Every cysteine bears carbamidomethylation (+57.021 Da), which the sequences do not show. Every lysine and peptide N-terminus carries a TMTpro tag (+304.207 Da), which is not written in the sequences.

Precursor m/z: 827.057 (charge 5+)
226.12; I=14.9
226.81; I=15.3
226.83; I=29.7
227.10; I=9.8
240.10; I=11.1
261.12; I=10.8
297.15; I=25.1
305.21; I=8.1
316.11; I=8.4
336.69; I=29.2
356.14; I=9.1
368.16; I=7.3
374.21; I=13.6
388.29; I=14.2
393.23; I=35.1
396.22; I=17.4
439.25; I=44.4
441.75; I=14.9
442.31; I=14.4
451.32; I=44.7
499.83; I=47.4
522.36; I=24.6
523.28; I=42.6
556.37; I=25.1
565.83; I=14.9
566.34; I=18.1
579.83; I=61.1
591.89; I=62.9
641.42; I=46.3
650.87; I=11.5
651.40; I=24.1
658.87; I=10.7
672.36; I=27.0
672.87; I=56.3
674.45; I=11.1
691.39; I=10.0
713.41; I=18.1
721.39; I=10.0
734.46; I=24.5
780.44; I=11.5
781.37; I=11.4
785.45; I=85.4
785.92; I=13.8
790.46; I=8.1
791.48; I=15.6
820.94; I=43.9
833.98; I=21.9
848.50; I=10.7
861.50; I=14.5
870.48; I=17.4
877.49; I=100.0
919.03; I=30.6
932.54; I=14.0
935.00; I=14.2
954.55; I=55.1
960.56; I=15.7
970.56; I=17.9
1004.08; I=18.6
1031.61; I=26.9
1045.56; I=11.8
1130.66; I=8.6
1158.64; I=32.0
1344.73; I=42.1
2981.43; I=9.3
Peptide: THEIPYIWPQAVEQQVAGLKEEVPEEAK
Probability: 0.99
Other possibilities: none in contention
Modifications: only the fixed ones | Chemical formula: C170[13C]21H299N39[15N]6O55 | Explained intensity: 66%
Explained peaks:
226.12; I=14.9 [int(PQ)]
226.81; I=15.3 [?]
226.83; I=29.7 [?]
227.10; I=9.8 [int(PE)]
240.10; I=11.1 [?]
261.12; I=10.8 [int(PY)]
297.15; I=25.1 [int(PQA)]
305.21; I=8.1 [intact tag]
316.11; I=8.4 [?]
336.69; I=29.2 [b3++]
356.14; I=9.1 [int(PEE)]
368.16; I=7.3 [?]
374.21; I=13.6 [int(IPY)]
388.29; I=14.2 [?]
393.23; I=35.1 [b4++]
396.22; I=17.4 [int(PQAV)]
439.25; I=44.4 [y5++]
441.75; I=14.9 [b5++]
442.31; I=14.4 [?]
451.32; I=44.7 [y1]
499.83; I=47.4 [?]
522.36; I=24.6 [y2]
523.28; I=42.6 [b6++]
556.37; I=25.1 [?]
565.83; I=14.9 [?]
566.34; I=18.1 [?]
579.83; I=61.1 [b7++]
591.89; I=62.9 [?]
641.42; I=46.3 [?]
650.87; I=11.5 [?]
651.40; I=24.1 [y3]
658.87; I=10.7 [?]
672.36; I=27.0 [b3]
672.87; I=56.3 [b8++]
674.45; I=11.1 [int(AGLK)]
691.39; I=10.0 [int(KEE)]
713.41; I=18.1 [?]
721.39; I=10.0 [b9++]
734.46; I=24.5 [?]
780.44; I=11.5 [y4]
781.37; I=11.4 [?]
785.45; I=85.4 [b4]
785.92; I=13.8 [?]
790.46; I=8.1 [int(KEEV)]
791.48; I=15.6 [?]
820.94; I=43.9 [b11++]
833.98; I=21.9 [y9++]
848.50; I=10.7 [?]
861.50; I=14.5 [?]
870.48; I=17.4 [b12++]
877.49; I=100.0 [y5]
919.03; I=30.6 [y11++]
932.54; I=14.0 [?]
935.00; I=14.2 [b13++]
954.55; I=55.1 [y12++]
960.56; I=15.7 [?]
970.56; I=17.9 [?]
1004.08; I=18.6 [y13++]
1031.61; I=26.9 [?]
1045.56; I=11.8 [b6]
1130.66; I=8.6 [?]
1158.64; I=32.0 [b7]
1344.73; I=42.1 [b8]
2981.43; I=9.3 [?]

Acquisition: Digestion enzyme: trypsin. Instrument of acquisition: Orbitrap Fusion Lumos.